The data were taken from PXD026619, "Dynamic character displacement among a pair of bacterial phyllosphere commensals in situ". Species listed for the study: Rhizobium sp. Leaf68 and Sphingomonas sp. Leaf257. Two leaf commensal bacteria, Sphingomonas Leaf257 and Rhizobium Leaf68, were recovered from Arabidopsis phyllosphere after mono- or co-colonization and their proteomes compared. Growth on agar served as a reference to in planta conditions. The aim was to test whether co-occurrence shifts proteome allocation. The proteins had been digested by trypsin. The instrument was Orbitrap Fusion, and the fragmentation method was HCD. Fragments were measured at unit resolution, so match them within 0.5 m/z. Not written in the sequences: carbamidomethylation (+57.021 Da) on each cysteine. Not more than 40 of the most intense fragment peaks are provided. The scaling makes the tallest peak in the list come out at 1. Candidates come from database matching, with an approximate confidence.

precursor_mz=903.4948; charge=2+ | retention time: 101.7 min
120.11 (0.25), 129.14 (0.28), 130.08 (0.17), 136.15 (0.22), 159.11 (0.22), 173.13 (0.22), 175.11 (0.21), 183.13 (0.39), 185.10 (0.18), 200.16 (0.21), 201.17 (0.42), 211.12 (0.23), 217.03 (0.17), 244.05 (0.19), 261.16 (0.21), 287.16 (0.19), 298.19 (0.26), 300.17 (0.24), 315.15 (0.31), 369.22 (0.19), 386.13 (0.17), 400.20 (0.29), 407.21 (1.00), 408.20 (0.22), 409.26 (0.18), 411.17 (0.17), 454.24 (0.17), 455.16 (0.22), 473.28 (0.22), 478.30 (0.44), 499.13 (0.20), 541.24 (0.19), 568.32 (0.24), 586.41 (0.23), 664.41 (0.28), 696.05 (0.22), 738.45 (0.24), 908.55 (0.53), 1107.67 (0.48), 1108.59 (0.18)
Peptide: LSAQDAIAQGLLFAPYK [firm, 99%]
Molecular formula: C84H132N20O24
Monoisotopic mass: 1804.9723 Da
Bond coverage: 8 of 16
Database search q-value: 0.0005
Order not fixed by the main ion series: L1-S2, A3-Q4, D5-A6, A8-Q9, G10-L11, L12-F13, P15-K17
Peak identities:
407.21: y3
478.30: y4
738.45: y6
908.55: y8
1107.67: y10
201.17: b2
400.20: b4
586.41: b6
129.14: y1-H2O
183.13: b2-H2O
568.32: b6-H2O
173.13: a2
244.05: a3
120.11: imm. F
136.15: imm. Y
408.20: y3 M+1
1108.59: y10 M+1